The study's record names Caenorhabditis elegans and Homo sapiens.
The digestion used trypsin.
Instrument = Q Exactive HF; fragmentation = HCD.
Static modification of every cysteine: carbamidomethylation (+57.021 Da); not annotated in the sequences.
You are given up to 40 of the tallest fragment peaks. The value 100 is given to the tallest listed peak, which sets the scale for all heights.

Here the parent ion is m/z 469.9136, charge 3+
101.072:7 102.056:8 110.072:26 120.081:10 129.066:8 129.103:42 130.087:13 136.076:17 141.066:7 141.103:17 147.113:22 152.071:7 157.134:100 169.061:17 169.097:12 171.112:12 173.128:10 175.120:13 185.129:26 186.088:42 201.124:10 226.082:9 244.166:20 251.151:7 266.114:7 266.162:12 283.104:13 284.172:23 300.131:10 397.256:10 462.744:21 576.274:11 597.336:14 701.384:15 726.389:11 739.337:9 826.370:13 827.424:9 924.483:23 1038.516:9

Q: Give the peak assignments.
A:
147.113	y1+
284.172	y2+
397.256	y3+
597.336	y5+
827.424	y7+
924.483	y8+
462.744	y8++
1038.516	y9+
185.129	b2+
129.103	y1-H2O+
130.087	y1-NH3+
266.162	y2-H2O+
157.134	a2+
171.112	internal-LG
186.088	internal-GQ
251.151	internal-IH
300.131	internal-GQN
101.072	Q immonium
102.056	E immonium
110.072	H immonium

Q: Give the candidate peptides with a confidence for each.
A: ALGQNPTEAEIHK
How sure: 99%

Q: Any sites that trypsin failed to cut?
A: No, none.

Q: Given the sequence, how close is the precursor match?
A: By calculation the m/z is 469.9124, which means an error of +2.5 ppm.

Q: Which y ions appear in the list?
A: y1, y2, y3, y5, y7, y8 and y9.

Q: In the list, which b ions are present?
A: b2.